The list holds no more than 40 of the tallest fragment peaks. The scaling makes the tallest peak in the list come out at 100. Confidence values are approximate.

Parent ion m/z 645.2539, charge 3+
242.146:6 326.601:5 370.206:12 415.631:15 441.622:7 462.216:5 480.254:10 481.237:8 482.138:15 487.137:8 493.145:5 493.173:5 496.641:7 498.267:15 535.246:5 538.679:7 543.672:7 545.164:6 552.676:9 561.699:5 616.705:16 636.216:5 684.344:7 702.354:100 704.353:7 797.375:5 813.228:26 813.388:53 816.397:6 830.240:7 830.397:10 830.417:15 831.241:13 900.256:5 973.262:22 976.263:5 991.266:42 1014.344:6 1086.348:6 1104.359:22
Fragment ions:
  370.206 y3
  480.254 y4-H2O
  481.237 y4-NH3
  487.137 b7-H2O 2+
  498.267 y4
  543.672 b8-H2O 2+
  552.676 b8 2+
  616.705 b9 2+
  636.216 b10-H2O 2+
  684.344 y6-H2O
  702.354 y6
  813.228 b6-H2O
  813.388 y7-NH3
  830.417 y7
  831.241 b6
  973.262 b7-H2O
  991.266 b7
  1086.348 b8-H2O
  1104.359 b8
Potential peptides:
1) EC(+57.02)EHC(+57.02)DC(+57.02)LQGFQLTH - highly likely
Calculated mass: 1932.7553 Da
Explained intensity: 73%
Protein: Tubulin beta-6 chain (TUBB6, Q9BUF5)
Position in protein: 123-137
Peptide ends: one end was not made by the enzyme
Order taken from the database: E1-D6, G10-F11, L13-H15

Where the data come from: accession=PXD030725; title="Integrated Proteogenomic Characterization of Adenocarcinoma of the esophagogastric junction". The material is from Homo sapiens. Tissue ground under liquid nitrogen, lysed, TCA precipitated, trypsin digested; phosphopeptides enriched by IMAC; nanoElute reversed-phase gradient, timsTOF Pro in PASEF mode. Recorded for this sample: material: esophagogastric junction tissue. Proteolysis: trypsin.